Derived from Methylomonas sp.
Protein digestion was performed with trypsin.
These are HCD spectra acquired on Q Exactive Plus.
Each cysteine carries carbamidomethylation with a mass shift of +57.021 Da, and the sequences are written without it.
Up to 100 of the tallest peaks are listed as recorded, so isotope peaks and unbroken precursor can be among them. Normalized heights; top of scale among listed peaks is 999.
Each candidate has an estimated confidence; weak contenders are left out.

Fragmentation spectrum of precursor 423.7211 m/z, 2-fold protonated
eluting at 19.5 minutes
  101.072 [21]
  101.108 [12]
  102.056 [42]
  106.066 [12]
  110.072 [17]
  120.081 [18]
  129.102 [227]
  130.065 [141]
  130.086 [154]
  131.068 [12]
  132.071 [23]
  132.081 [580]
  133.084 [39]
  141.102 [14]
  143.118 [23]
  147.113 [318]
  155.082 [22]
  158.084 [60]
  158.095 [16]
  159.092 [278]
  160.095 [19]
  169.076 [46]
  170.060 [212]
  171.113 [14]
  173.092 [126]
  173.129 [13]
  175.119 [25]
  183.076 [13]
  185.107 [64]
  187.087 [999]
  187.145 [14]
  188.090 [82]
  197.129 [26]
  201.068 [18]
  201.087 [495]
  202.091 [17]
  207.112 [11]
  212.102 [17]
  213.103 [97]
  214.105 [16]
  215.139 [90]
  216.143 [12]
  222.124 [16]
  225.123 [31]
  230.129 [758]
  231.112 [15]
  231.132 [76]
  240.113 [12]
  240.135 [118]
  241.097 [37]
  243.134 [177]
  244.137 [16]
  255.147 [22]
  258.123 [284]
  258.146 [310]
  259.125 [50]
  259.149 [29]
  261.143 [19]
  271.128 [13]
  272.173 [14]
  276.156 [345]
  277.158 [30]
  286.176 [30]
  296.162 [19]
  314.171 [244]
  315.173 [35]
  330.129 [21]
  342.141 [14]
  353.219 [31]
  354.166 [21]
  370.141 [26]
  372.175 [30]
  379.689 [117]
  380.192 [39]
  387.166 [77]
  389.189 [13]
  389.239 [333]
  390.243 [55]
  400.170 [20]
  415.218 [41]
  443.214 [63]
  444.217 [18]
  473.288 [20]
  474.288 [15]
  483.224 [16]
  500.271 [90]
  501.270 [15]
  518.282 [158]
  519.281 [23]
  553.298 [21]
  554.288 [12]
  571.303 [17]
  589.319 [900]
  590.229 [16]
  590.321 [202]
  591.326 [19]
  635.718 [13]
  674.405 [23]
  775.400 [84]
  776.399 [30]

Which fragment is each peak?
ion	m/z
y1	147.113
y2	276.156
y3	389.239
y4	518.282
y5	589.319
y6	775.400
b2	258.123
y1-18	129.102
y1-17	130.086
y2-18	258.146
y4-18	500.271
y5-18	571.303
y6-17^2	379.689
b2-18	240.113
a2	230.129
int. AE-28	173.092
int. AE-18	183.076
int. AE	201.087
int. EL-28	215.139
int. EL-18	225.123
int. EL	243.134
int. AEL-18	296.162
int. AEL	314.171
int. ELE-18	354.166
int. ELE	372.175
int. WAE	387.166
int. AELE	443.214
imm(K)	101.108
imm(E)	102.056
imm(W)	159.092
imm(W) isotope	160.095
int. AE isotope	202.091
int. EL-28 isotope	216.143
a2 isotope	231.132
int. EL isotope	244.137
b2 isotope	259.125
y2-18 isotope	259.149
y2 isotope	277.158
int. AEL isotope	315.173
y6-17^2 isotope	380.192
y3 isotope	390.243
int. AELE isotope	444.217
y4-18 isotope	501.270
y4 isotope	519.281
y5 isotope	590.321
y5 2nd isotope	591.326
y6 isotope	776.399

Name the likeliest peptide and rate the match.
AWAELEK (almost certain)

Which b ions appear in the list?
b2.